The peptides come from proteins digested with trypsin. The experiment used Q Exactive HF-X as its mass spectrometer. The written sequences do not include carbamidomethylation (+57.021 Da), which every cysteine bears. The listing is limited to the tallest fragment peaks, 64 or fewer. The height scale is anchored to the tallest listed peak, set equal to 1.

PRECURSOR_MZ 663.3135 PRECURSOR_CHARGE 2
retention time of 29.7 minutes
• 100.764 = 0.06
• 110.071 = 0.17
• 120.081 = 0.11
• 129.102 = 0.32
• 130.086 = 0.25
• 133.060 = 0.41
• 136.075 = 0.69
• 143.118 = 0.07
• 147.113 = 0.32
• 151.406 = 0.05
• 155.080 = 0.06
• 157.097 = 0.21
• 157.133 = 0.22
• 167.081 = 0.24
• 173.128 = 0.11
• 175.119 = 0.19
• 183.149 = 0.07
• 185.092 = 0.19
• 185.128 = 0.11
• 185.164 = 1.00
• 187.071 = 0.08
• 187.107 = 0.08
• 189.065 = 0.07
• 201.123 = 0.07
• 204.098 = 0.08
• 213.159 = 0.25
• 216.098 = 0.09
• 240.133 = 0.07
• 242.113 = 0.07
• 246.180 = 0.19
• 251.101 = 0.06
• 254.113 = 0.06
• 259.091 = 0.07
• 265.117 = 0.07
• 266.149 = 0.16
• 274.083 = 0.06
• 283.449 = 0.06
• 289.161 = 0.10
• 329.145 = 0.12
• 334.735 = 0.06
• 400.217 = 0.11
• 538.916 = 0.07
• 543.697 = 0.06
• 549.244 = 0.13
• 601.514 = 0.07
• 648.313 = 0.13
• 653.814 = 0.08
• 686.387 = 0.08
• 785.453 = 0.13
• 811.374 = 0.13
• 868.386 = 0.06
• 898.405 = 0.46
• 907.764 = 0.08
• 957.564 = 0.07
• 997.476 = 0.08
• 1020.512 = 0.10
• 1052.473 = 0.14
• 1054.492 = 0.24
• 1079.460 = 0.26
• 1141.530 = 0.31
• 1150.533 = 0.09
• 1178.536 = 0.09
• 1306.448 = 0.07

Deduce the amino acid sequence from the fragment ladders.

The precursor is at m/z 663.3135, its charge is 2+, and its neutral mass is 1324.612 Da.

Starting from water plus a proton (19.018), the y series reads from the C-terminus:
y1 175.119: +156.101 = R
y2 289.161: +114.042 = N
y4 549.244: +260.083 = a gap that fits E + M (order open)
y5 648.313: +99.069 = V
y6 811.374: +163.061 = Y
y7 898.405: +87.031 = S
y8 997.476: +99.071 = V
y9 1054.492: +57.016 = G
y10 1141.530: +87.038 = S
Taking the last y ion from MH+ leaves 184.09 = a gap that fits P + S (order open)

b series (read from the N-terminus; start 1.007, a proton):
b2 185.092: +184.085 = a gap that fits P + S (order open)
b4 329.145: +144.053 = a gap that fits G + S (order open)

Combined: [gap 184.085]SGVSYV[gap 260.083]NR. These steps give only the mass of each gap.

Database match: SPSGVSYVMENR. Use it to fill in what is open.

Gap 184.085 -> SP (184.085)
Gap 260.083 -> ME (260.083)
The peptide's calculated mass is 1324.608 Da.

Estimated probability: 99%
Fragment assignments:
ion	m/z
Imm-Y	136.075
a2	157.097
b2-H2O	167.081
y1	175.119
b2	185.092
int PSG	242.113
b3-H2O	254.113
y2	289.161
b4	329.145
y4	549.244
y5	648.313
y6	811.374
y7	898.405
y8	997.476
y9	1054.492
y10	1141.530